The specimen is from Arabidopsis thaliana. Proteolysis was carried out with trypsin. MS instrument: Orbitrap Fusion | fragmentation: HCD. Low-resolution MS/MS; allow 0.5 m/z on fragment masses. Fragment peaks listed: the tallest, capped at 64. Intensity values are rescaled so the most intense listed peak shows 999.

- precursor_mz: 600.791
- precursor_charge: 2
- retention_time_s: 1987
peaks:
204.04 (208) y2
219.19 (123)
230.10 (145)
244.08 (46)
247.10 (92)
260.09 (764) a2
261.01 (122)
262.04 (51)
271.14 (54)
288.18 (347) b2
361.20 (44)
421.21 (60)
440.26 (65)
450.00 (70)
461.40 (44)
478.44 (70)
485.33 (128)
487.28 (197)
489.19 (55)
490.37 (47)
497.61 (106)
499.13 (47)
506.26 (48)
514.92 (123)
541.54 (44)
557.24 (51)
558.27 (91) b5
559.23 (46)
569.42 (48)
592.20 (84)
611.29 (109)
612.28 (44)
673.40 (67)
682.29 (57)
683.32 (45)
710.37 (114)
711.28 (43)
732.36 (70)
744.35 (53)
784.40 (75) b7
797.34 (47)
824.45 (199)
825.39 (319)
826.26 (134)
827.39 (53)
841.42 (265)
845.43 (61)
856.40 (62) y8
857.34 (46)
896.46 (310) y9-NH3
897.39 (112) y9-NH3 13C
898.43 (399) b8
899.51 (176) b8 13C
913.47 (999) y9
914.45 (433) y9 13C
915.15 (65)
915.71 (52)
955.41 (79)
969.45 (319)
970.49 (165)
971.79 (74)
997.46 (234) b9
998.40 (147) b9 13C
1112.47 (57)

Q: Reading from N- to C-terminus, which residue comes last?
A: Alanine (A).

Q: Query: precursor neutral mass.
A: Subtract 1.00728 from the m/z and multiply the result by 2: 1199.567 Da.

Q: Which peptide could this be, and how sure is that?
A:
#1 TWGGRPENVNA | 99%

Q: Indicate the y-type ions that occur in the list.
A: y2, y8 and y9.